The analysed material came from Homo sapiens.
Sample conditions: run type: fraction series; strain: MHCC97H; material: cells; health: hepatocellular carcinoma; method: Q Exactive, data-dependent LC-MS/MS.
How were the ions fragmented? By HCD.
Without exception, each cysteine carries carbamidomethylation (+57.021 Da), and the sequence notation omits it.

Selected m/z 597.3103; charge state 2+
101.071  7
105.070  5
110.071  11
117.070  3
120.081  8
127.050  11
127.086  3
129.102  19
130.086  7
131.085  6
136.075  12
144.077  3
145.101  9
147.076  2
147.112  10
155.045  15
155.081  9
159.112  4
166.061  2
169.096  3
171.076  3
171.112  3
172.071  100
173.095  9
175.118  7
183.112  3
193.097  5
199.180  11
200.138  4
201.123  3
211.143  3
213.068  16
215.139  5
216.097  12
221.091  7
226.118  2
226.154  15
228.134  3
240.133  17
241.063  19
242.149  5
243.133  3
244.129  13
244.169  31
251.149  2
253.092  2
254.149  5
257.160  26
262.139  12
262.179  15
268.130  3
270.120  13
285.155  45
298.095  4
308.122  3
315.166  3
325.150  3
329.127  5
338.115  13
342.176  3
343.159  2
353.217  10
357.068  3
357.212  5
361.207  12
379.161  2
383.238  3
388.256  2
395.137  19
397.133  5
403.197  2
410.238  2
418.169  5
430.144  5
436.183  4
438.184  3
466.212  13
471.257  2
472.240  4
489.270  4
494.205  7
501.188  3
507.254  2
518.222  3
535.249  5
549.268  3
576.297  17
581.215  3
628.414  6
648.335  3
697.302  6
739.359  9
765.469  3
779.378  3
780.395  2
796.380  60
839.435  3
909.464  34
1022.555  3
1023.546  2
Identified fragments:
Imm-Q 101.071
y1-H2O 129.102
y1-NH3 130.086
Imm-Y 136.075
a2 144.077
y1 147.112
b2-NH3 155.045
int IG 171.112
b2 172.071
int GY-CO 193.097
int NI-CO 200.138
int SQ 216.097
int GY 221.091
int NI 228.134
y2-H2O 244.129
a3 257.160
y2 262.139
b3-NH3 268.130
b3 285.155
int GYS 308.122
int SQV 315.166
int QVD 343.159
y3 361.207
int YSQ 379.161
int GYSQ 436.183
y4-H2O 471.257
y4-NH3 472.240
y4 489.270
y5 576.297
y6 739.359
y7 796.380
y8 909.464
y9 1022.555
First choice: GNIIGYSQVDK
Confidence: 99%
Intensity explained: 52% | Protein match: Molybdenum cofactor sulfurase (MOCOS, Q96EN8) | Position in protein: 399-409 | Neutral mass: 1192.606 Da